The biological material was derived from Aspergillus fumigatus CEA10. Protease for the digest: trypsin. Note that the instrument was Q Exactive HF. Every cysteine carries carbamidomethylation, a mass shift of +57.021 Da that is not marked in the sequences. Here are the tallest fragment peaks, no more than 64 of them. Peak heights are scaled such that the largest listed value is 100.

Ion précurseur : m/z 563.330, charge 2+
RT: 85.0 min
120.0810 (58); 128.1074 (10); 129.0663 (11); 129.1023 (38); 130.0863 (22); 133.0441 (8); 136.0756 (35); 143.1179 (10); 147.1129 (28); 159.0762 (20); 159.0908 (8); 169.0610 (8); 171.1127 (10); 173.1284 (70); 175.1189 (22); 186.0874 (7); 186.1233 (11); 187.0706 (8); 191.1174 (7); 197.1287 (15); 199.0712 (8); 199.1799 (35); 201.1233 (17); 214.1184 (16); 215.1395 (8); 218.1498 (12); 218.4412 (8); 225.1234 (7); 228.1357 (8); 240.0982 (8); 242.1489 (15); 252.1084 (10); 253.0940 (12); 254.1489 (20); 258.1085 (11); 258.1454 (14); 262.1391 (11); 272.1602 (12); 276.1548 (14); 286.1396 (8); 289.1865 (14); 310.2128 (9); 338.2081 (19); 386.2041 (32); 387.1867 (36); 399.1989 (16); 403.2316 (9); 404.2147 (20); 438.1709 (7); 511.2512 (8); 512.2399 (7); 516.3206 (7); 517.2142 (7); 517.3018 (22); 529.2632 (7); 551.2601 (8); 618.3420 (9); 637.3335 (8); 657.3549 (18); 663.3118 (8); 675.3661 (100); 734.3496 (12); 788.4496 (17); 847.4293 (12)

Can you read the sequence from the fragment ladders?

Converting the precursor at m/z 563.330 (2+) to neutral mass gives 1124.645 Da.

y ions read from the C-terminal end; the starting point is water plus a proton (19.018):
y1 147.1129: +128.0951 = K
y2 276.1548: +129.0419 = E
y3 404.2147: +128.0599 = Q
y4 517.3018: +113.0871 = L/I
y5 618.3420: +101.0402 = T
y6 675.3661: +57.0241 = G
y7 788.4496: +113.0835 = L/I
Spacing between the final y ion and MH+: 337.20 = unidentified residues

b ions: N-terminus first, starting mass one proton (1.007):
b? 225.1234: +224.1161 = unidentified residues
b? 338.2081: +113.0847 = L/I

Combined: [224.1161 Da]LLGTLQEK. These steps give only the mass of each gap. I and L are not distinguished.

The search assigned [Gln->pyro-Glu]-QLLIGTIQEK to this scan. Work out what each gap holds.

The gap of 224.1161 is [Gln->pyro-Glu]-QL, calculated 224.116.
Calculated mass 1124.644 Da; observed 1124.645 Da.

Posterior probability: 99%
Explained peaks:
y1-H2O 129.1023
y1-NH3 130.0863
y1 147.1129
a2 197.1287
b2 225.1234
int. IGT-H2O 254.1489
y2-H2O 258.1454
int. IGT 272.1602
y2 276.1548
a3 310.2128
b3 338.2081
y3-H2O 386.2041
y3-NH3 387.1867
y3 404.2147
y4 517.3018
y5 618.3420
y6-H2O 657.3549
y6 675.3661
y7 788.4496